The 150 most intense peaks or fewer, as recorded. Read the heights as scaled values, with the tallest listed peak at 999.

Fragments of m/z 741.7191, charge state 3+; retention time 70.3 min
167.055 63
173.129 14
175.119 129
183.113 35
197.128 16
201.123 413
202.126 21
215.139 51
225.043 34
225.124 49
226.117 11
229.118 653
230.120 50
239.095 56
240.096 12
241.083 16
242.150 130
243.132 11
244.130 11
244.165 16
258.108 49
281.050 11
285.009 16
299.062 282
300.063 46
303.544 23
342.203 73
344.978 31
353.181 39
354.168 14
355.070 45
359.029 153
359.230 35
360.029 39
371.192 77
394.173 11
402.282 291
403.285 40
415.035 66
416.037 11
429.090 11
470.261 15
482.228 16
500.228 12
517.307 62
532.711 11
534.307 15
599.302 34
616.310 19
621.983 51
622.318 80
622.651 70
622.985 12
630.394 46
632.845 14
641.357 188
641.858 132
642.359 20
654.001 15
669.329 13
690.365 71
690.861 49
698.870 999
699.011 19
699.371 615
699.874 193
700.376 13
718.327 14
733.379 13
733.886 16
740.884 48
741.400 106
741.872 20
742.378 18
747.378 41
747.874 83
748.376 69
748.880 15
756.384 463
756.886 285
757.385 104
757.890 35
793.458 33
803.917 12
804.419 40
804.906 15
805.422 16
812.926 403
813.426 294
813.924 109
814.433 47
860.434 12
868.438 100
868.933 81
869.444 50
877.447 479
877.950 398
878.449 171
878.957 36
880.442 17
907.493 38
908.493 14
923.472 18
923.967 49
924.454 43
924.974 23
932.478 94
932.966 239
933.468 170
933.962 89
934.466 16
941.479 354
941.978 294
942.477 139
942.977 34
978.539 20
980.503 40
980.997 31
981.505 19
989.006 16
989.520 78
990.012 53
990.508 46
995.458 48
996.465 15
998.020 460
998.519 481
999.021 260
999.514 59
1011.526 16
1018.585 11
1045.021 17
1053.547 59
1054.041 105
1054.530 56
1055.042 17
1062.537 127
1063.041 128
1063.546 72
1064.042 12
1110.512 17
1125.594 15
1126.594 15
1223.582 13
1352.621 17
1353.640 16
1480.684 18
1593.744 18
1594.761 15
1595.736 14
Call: VELQELN[+0.9840]DRFANYIDKVR
Match confidence: 99%
Also possible: nothing close
Mods: deamidation on N7 | Precursor error: +1.0 ppm | Intensity explained: 80% | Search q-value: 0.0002 | From protein: Vimentin (VIM, P08670) | Protein positions: 105-122 | Measured neutral mass: 2222.135 Da | Residues whose order the peaks leave open: R9-F10, K16-V17
Peak assignments: 175.12 (y1), 402.28 (y3), 517.31 (y4), 630.39 (y5), 793.46 (y6), 907.49 (y7), 978.54 (y8), 641.36 (y10++), 698.87 (y11++), 756.38 (y12++), 812.93 (y13++), 877.45 (y14++), 941.48 (y15++), 998.02 (y16++), 1062.54 (y17++), 229.12 (b2), 342.20 (b3), 470.26 (b4), 599.30 (b5), 1593.74 (b13), 632.85 (y10-NH3++), 747.38 (y12-H2O++), 747.87 (y12-NH3++), 803.92 (y13-H2O++), 804.42 (y13-NH3++), 868.44 (y14-H2O++), 932.48 (y15-H2O++), 932.97 (y15-NH3++), 989.01 (y16-H2O++), 201.12 (a2), 215.14 (int EL-CO), 225.12 (int EL-H2O), 240.10 (int QE-H2O), 242.15 (int LQ), 243.13 (int EL), 244.13 (int DK), 258.11 (int QE), 353.18 (int ELQ-H2O), 371.19 (int ELQ), 202.13 (a2 13C), 230.12 (b2 13C), 403.29 (y3 13C), 641.86 (y10++ 13C), 642.36 (y10++ 13C2), 699.37 (y11++ 13C), 699.87 (y11++ 13C2), 700.38 (y11++ 13C3), 748.38 (y12-NH3++ 13C), 748.88 (y12-NH3++ 13C2), 756.89 (y12++ 13C), 757.39 (y12++ 13C2), 757.89 (y12++ 13C3), 813.43 (y13++ 13C), 813.92 (y13++ 13C2), 814.43 (y13++ 13C3), 868.93 (y14-H2O++ 13C), 877.95 (y14++ 13C), 878.45 (y14++ 13C2), 878.96 (y14++ 13C3), 908.49 (y7 13C), 933.47 (y15-NH3++ 13C), 933.96 (y15-NH3++ 13C2), 934.47 (y15-NH3++ 13C3), 941.98 (y15++ 13C), 942.48 (y15++ 13C2), 942.98 (y15++ 13C3), 998.52 (y16++ 13C), 999.02 (y16++ 13C2), 1063.04 (y17++ 13C), 1063.55 (y17++ 13C2), 1064.04 (y17++ 13C3), 1594.76 (b13 13C)

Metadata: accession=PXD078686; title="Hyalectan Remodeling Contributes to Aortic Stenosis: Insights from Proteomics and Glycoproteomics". Derived from Homo sapiens. The sample: material: aortic valve leaflet; extract: 4 M guanidine hydrochloride extract (core matrisome), deglycosylated. For digestion, trypsin was used. Fragmentation was carried out by HCD, with Q Exactive HF as the instrument.